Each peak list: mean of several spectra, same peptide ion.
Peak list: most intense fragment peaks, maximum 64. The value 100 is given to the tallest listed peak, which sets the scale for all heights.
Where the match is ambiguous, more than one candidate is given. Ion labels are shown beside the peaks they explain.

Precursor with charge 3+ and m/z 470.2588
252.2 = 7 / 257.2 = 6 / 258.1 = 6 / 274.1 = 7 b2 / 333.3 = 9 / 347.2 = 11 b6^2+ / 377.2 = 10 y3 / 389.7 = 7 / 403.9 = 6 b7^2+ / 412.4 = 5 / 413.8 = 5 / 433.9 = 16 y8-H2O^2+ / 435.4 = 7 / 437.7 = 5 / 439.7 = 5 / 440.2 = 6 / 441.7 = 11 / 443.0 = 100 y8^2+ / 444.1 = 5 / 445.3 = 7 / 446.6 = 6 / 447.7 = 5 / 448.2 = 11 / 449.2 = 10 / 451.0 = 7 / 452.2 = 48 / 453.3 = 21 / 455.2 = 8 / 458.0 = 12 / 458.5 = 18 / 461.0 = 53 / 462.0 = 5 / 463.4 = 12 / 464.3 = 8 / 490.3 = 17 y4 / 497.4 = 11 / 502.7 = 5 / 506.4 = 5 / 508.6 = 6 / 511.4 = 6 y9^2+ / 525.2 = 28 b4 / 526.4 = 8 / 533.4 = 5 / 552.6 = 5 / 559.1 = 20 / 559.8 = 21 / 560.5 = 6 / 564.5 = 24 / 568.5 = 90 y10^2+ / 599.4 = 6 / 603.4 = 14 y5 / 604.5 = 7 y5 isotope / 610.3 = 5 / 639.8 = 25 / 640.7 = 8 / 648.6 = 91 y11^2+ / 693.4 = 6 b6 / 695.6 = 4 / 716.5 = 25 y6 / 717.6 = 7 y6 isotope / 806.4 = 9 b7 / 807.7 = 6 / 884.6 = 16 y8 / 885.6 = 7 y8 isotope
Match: LC[Carbamidomethyl]NHPALILTEK [near certain]
Modified residues: carbamidomethylation on C2; Formula: C62H105N17O18S; Calculated mass: 1407.7544 Da

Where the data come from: Organism(s): Schizosaccharomyces pombe. The technique used to fragment the peptides was CID. MS2 resolution: low (0.5 m/z tolerance).